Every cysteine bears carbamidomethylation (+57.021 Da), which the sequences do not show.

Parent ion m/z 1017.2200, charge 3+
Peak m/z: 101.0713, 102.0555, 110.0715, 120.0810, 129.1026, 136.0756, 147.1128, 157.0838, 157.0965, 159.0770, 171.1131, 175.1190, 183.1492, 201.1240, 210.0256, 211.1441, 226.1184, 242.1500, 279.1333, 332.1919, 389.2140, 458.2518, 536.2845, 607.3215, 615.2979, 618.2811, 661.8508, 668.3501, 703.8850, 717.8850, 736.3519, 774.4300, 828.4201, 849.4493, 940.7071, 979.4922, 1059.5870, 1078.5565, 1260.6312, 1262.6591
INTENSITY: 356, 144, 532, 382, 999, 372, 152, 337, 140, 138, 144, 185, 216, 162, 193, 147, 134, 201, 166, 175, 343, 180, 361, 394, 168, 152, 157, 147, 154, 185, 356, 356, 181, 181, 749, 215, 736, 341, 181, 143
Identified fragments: 147.1128: y1, 332.1919: y3, 389.2140: y4, 536.2845: y5, 607.3215: y6, 736.3519: y7, 849.4493: y8, 1059.5870: y10, 615.2979: b7, 979.4922: b10, 1078.5565: b11, 717.8850: b14^2, 774.4300: b15^2, 129.1026: y1-H2O, 201.1240: y2-NH3, 226.1184: b3-H2O, 183.1492: internal PL-CO, 211.1441: internal PL, 242.1500: internal LQ, 101.0713: imm(Q), 102.0555: imm(E), 110.0715: imm(H), 120.0810: imm(F)
Possible peptides:
  VSGGGEKVQHVKDIILQSNPLLEAFGNAK via the M+1 peak, fair, 80%
  VSGGGEKVQHVKDIILQSN(deam)PLLEAFGNAK, speculative, 5%
  anything else, speculative, 15%
From protein: Unconventional myosin-If (MYO1F, O00160)
Residues: 130-158
Precursor neutral mass: 3048.638 Da (M+1 peak)

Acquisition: Organism: Homo sapiens. Experimental condition: material: peripheral blood mononuclear cells; treatment: inflammatory stimulation; extract: cytoplasmic protein fraction; method: Q Exactive, shotgun LC-MS/MS. The peptides come from proteins digested with trypsin. The fragments were produced by HCD.